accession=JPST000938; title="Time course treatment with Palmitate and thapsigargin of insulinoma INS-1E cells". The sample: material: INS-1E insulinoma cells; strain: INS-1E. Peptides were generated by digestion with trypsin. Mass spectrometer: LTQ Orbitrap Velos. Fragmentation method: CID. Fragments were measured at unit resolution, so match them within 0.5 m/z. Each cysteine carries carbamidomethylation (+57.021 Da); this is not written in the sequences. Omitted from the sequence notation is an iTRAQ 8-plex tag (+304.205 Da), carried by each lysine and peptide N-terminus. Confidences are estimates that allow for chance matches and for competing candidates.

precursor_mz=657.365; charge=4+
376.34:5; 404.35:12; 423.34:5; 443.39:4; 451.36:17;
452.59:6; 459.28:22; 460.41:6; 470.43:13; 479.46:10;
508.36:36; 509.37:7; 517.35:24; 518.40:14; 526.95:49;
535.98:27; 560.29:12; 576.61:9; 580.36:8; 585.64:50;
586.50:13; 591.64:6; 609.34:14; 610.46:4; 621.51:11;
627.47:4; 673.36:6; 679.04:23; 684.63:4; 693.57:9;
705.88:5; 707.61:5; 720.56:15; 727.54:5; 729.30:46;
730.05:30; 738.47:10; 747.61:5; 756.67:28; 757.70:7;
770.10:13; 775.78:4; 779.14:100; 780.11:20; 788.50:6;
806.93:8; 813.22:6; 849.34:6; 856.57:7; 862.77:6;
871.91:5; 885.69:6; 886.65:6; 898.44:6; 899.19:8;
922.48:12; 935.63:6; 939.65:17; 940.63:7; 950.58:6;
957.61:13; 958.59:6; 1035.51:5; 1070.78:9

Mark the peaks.
451.36 = y1 +K | 508.36 = y2 +G | 609.34 = y3 +T | 738.47 = y4 +E | 621.51 = y9²⁺ | 679.04 = y10²⁺ +D | 779.14 = y12²⁺ +VT | 950.58 = y15²⁺ +ETL | 404.35 = b1 +V | 517.35 = b2 +L | 727.54 = b4 +PL | 856.57 = b5 +E | 957.61 = b6 +T | 479.46 = b6²⁺ | 1070.78 = b7 +L | 535.98 = b7²⁺ | 693.57 = b10²⁺ +VTD | 770.10 = y12-H2O²⁺ | 939.65 = b6-H2O | 376.34 = a1 | 585.64 = b8²⁺ or y8²⁺ | 729.30 = y11²⁺ or b11²⁺ | 509.37 = y2 iso1 | 610.46 = y3 iso1 | 940.63 = b6-H2O iso1 | 958.59 = b6 iso1

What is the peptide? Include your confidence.
#1 VLPLETLVTDAGEVM[+15.9949]ETGK, probability 0.99